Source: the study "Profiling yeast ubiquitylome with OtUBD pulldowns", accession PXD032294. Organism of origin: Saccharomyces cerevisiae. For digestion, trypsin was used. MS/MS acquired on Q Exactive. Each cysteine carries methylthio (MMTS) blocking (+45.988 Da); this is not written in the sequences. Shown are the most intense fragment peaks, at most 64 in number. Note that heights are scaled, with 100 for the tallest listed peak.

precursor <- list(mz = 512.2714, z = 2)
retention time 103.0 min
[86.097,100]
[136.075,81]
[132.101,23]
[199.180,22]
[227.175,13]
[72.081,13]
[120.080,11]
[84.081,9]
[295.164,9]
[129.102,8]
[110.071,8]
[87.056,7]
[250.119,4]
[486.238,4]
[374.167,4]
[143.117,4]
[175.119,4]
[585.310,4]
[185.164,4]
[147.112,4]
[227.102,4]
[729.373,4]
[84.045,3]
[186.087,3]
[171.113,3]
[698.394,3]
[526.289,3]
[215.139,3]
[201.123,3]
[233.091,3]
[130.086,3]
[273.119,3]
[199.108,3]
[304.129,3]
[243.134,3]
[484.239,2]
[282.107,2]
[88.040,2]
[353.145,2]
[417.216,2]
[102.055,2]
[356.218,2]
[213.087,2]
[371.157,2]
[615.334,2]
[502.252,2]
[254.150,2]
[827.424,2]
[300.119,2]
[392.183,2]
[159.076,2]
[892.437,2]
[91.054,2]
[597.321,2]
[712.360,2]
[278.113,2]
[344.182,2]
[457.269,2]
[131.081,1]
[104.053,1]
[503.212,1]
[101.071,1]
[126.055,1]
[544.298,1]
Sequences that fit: {"ILETSANYL": 0.99}
Theoretical neutral mass: 1022.5284 Da; Precursor mass error: -0.2 ppm; Organism: Saccharomyces cerevisiae; Observed mass: 1022.528 Da; Order not fixed by the main ion series: none
Peak identities: 132.101: y1, 295.164: y2, 227.175: b2, 356.218: b3, 457.269: b4, 544.298: b5, 615.334: b6, 729.373: b7, 892.437: b8, 392.183: y3-17, 526.289: b5-18, 597.321: b6-18, 199.180: a2, 131.081: int SA-28, 159.076: int SA, 186.087: int AN, 215.139: int LE-28, 243.134: int LE, 250.119: int NY-28, 273.119: int SAN, 278.113: int NY, 344.182: int LET, 374.167: int TSAN, 84.045: imm E-18, 86.097: imm L/I, 87.056: imm N, 102.055: imm E, 136.075: imm Y